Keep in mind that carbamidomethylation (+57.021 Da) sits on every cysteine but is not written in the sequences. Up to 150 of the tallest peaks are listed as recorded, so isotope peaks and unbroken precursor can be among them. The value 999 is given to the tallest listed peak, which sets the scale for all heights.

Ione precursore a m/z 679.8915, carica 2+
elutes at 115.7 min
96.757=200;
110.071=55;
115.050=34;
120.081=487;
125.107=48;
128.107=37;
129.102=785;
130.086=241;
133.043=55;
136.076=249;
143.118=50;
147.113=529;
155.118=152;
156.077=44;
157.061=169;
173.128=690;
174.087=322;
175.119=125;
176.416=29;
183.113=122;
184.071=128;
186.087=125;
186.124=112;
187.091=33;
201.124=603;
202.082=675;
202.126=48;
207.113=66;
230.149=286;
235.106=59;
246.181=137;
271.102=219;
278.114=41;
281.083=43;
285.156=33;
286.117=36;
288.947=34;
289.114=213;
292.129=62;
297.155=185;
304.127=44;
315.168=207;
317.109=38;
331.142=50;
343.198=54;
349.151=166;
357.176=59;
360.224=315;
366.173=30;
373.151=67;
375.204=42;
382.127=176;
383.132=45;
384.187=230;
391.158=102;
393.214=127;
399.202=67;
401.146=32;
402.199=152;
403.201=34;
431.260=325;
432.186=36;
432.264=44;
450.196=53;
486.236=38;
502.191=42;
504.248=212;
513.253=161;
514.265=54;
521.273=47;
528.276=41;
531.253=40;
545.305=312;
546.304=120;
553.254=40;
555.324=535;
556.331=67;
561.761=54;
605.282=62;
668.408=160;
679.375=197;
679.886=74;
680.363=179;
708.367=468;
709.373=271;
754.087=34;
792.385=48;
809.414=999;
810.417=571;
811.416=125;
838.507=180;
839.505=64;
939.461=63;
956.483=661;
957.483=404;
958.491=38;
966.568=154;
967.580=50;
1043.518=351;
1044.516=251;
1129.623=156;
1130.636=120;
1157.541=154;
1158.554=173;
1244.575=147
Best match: TKYQGIIPPVSR - probable, 90%
Explained intensity: 14%; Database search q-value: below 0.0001; From protein: Angiotensin-converting enzyme (TRIADDRAFT_37492, B3RUA8); Neutral mass: 1357.768 Da; Order not shown by the fragments: T1-K2, G5-I6, P8-S11
Identified fragments:
y5+ 555.324
b2+ 230.149
immonium Y 136.076
b4-NH3+ 504.248
y8+ 838.507
y6+ 668.408
y10+ 1129.623
y9+ 966.568
b3+ 393.214
y1+ 175.119
y10+ M+1 1130.636
y5+ M+1 556.331
y8+ M+1 839.505
b4+ 521.273
b3-H2O+ 375.204

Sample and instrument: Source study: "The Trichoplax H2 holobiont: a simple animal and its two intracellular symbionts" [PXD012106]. Sample species: Trichoplax sp. H2. The digestion used trypsin. Tandem mass spectra were obtained on Q Exactive by means of HCD fragmentation.